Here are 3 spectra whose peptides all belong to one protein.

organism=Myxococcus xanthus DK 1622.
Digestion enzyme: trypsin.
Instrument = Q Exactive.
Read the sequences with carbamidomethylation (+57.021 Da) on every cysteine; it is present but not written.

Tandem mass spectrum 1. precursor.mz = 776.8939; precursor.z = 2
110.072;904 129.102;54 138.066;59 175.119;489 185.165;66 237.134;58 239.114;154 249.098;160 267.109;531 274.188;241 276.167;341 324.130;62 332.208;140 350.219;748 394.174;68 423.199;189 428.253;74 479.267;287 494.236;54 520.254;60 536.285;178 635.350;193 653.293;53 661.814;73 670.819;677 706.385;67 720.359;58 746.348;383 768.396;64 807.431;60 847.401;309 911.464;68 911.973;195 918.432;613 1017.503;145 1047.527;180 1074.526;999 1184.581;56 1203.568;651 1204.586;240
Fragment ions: 110.072 -> imm. H, 175.119 -> y1, 185.165 -> a2, 237.134 -> VH internal, 239.114 -> HE-CO internal, 249.098 -> HE-H2O internal, 267.109 -> HE internal, 324.130 -> HEG internal, 332.208 -> b3-H2O, 350.219 -> b3, 423.199 -> VHEG internal, 479.267 -> b4, 520.254 -> y4, 536.285 -> b5, 635.350 -> b6, 661.814 -> y12-H2O++, 670.819 -> y12++, 706.385 -> b7, 720.359 -> y13++, 746.348 -> y6, 807.431 -> b8, 847.401 -> y7, 918.432 -> y8, 1017.503 -> y9, 1074.526 -> y10, 1203.568 -> y11
Top candidate: LVHEGVATPEMVDR 0.99

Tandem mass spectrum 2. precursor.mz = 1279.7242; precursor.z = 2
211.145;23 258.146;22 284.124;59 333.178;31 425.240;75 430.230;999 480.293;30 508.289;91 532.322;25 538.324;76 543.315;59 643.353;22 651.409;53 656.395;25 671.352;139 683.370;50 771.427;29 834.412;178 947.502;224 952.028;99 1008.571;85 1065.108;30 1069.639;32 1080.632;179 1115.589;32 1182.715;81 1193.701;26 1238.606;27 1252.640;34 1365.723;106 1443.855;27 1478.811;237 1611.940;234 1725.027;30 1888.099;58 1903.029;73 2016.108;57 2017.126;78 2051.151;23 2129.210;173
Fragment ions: 211.145 -> LP internal, 258.146 -> y2-H2O, 284.124 -> PGE internal, 333.178 -> y3, 425.240 -> PLVD internal, 430.230 -> y4, 480.293 -> a5, 508.289 -> b5, 532.322 -> PAHLI internal, 538.324 -> PLVDI internal, 543.315 -> y5, 643.353 -> a6, 651.409 -> PLVDII internal, 656.395 -> y6, 671.352 -> b6, 683.370 -> b12++, 771.427 -> y7, 834.412 -> b7, 947.502 -> b8, 952.028 -> b17++, 1008.571 -> b18++, 1065.108 -> b19++, 1080.632 -> y10, 1115.589 -> b10, 1193.701 -> y11, 1252.640 -> b11, 1365.723 -> b12, 1443.855 -> y13, 1478.811 -> b13, 1611.940 -> y15, 1725.027 -> y16, 1888.099 -> y17, 1903.029 -> b17, 2016.108 -> b18, 2017.126 -> b18 iso1, 2051.151 -> y18, 2129.210 -> b19
Top candidate: VLSAHYYLPAHLIPLVDIIPGEK 0.99

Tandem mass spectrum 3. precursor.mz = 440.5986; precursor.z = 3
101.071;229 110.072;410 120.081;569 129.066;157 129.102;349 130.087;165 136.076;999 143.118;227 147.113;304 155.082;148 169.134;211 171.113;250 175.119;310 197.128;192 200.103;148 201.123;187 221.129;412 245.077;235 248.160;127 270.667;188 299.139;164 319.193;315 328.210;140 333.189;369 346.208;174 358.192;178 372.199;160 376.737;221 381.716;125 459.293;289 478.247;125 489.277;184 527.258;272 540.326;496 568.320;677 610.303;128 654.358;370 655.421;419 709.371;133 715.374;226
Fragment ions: 101.071 -> imm. Q, 129.102 -> y1-H2O, 130.087 -> y1-NH3, 147.113 -> y1, 328.210 -> y6++, 333.189 -> b7++, 346.208 -> y3, 372.199 -> b4, 376.737 -> y7++, 381.716 -> b8++, 459.293 -> y4, 540.326 -> a6, 568.320 -> b6
Top candidate: GTGRPVPPVLAQK 0.99

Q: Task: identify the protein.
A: 3-hydroxyacyl-CoA dehydrogenase (MXAN_2179, Q1DAC1).

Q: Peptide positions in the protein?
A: VLSAHYYLPAHLIPLVDIIPGEK (140-162), LVHEGVATPEMVDR (208-221), GTGRPVPPVLAQK (254-266).

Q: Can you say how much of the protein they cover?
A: The peptides cover 50 of the 321 residues, i.e. 16%.